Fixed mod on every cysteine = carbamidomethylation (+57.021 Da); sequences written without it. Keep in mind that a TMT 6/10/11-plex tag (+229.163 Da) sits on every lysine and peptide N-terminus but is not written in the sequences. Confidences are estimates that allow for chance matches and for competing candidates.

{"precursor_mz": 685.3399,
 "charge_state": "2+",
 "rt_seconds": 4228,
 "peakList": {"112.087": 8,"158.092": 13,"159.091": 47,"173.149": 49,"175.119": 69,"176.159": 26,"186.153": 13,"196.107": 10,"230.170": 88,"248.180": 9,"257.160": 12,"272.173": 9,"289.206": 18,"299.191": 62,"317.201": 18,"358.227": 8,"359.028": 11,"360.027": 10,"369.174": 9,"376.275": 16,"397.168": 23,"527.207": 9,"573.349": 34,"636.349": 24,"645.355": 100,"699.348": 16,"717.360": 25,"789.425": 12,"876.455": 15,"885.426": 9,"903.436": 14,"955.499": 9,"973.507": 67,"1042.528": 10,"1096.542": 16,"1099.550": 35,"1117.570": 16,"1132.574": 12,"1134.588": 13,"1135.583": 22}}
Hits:
- S[Phospho]PSSEWLVR (prob. 99%)
PTMs: phosphorylation on S1; Mass error: +0.8 ppm; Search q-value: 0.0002; Protein match: G patch domain-containing protein 2-like (GPATCH2L, Q9NWQ4); Residues: 447-455; Organism: Homo sapiens; Residues the ladder does not order: S4-E5, W6-V8
Peak annotations: 112.087 -> immonium R-NH3, 158.092 -> y1-NH3, 159.091 -> immonium W, 175.119 -> y1, 230.170 -> cleaved tag, 257.160 -> y2-NH3, 369.174 -> a1, 397.168 -> b1, 573.349 -> y4, 636.349 -> parent-H3PO4^2, 699.348 -> b5-H3PO4, 789.425 -> y6, 876.455 -> y7, 885.426 -> b6-H3PO4, 955.499 -> y8-H2O, 973.507 -> y8

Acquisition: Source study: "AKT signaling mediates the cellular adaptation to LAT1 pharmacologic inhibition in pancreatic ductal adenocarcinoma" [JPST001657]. Species sampled: Homo sapiens. Cell lysates digested, labelled with tandem mass tags, phosphopeptides enriched by immobilized metal affinity chromatography (stepwise elution fractions); LC-MS/MS on a Q Exactive with MS2-based TMT quantitation. The sample was digested using trypsin. MS instrument: Q Exactive.